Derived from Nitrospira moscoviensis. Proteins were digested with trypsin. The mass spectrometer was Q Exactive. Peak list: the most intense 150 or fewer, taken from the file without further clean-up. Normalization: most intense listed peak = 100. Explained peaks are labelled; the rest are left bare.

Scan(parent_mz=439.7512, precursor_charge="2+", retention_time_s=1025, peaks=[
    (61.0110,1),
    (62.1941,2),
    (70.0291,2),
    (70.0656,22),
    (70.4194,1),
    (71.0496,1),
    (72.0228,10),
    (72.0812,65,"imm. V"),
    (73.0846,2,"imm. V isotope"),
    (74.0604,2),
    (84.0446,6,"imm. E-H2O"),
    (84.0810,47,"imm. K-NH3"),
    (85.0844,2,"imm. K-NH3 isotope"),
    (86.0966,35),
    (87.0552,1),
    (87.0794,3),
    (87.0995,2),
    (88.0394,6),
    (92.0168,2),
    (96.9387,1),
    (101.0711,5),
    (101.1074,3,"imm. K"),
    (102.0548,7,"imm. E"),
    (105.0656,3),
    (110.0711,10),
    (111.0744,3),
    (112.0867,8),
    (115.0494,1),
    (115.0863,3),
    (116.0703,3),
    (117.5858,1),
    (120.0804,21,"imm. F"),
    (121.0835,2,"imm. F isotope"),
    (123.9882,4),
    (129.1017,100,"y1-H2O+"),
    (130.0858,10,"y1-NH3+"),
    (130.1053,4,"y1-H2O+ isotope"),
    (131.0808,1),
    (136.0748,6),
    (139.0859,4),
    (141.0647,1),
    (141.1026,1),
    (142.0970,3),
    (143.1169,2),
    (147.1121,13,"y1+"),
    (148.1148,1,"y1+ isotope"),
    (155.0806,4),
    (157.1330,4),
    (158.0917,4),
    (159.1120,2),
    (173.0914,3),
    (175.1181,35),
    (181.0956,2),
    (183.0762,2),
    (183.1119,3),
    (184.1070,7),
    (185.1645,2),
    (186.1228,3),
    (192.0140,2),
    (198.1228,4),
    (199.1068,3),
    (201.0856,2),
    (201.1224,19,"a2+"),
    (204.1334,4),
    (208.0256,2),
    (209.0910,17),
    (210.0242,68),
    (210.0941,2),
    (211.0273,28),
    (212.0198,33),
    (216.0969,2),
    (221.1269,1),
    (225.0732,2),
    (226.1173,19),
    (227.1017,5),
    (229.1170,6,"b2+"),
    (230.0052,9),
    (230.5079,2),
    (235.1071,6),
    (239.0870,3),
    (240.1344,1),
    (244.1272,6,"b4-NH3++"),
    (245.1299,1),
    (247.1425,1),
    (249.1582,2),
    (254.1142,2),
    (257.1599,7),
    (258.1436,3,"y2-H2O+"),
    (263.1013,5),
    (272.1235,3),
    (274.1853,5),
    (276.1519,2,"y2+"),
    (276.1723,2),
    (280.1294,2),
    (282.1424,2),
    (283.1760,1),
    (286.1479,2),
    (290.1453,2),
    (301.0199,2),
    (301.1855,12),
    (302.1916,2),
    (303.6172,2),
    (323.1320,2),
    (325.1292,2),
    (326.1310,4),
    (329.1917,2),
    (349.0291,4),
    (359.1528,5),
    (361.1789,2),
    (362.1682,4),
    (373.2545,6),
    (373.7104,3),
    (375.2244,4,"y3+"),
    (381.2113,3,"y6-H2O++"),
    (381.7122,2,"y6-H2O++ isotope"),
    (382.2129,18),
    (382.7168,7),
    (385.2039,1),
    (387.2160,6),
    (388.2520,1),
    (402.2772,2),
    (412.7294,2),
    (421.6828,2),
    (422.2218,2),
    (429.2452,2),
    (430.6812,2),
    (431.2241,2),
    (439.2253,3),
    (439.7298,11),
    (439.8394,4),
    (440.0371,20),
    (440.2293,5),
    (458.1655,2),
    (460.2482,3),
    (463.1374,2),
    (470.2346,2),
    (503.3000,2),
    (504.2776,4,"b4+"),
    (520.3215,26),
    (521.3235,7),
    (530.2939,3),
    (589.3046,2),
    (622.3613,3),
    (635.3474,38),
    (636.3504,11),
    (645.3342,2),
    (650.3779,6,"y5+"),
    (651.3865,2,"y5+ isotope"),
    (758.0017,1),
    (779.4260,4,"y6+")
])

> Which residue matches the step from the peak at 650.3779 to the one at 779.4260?
The spacing of 129.0481 matches glutamate (E), whose residue mass is 129.0426.

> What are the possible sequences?
1) VEFKVEK (0.85)
2) another sequence or form (0.15)

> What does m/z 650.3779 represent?
The signal at m/z 650.3779 is annotated y5+: the last 5 residues (FKVEK), charge 1+.